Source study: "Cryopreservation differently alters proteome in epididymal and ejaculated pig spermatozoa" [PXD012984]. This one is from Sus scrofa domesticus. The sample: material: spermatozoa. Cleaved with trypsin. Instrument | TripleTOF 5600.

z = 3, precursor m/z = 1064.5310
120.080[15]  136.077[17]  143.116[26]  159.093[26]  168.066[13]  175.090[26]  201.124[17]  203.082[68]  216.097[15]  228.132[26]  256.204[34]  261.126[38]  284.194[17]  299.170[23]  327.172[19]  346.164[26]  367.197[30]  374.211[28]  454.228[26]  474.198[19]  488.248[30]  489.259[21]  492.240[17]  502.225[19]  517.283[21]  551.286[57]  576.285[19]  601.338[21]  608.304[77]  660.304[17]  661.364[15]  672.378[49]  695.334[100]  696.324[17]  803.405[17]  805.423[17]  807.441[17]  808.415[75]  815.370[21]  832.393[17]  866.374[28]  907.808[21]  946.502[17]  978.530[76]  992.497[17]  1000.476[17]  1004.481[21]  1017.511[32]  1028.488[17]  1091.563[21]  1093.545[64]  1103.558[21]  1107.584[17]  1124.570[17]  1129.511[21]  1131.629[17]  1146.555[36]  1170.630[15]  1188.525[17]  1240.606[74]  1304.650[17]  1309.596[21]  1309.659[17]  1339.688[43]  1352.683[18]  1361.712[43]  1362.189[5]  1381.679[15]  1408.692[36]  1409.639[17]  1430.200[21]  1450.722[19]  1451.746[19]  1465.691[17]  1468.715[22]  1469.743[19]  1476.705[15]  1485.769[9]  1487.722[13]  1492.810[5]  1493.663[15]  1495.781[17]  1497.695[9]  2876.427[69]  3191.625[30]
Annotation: y3 = 367.20, y4 = 454.23, y5 = 551.29, y6 = 608.30, y7 = 695.33, y8 = 808.42, y10 = 978.53, y11 = 1093.55, y12 = 1240.61, y13 = 1339.69, y14 = 1468.72, y26 = 2876.43, b2 = 203.08, b5 = 576.29, b7 = 803.41, y14-H2O = 1450.72, y25-NH3^2+ = 1381.68, y26-NH3^2+ = 1430.20, a2 = 175.09, int(LS) = 201.12, int(LN) = 228.13, int(GLL) = 284.19, int(NLA) = 299.17, int(PYLN) = 488.25, immonium F = 120.08, immonium Y = 136.08
Likeliest peptide: MAIPYLNLAC(cam)GKEYVEVFDGLLSGPSYGK [almost certain, 99%]
Formula: C146H223N33O43S2
Matched intensity: 46%
Backbone bonds with an ion: 15 of 28
Order not shown by the fragments: M1-A2, P4-Y5, L6-N7, L8-V15, G20-L21, Y27-K29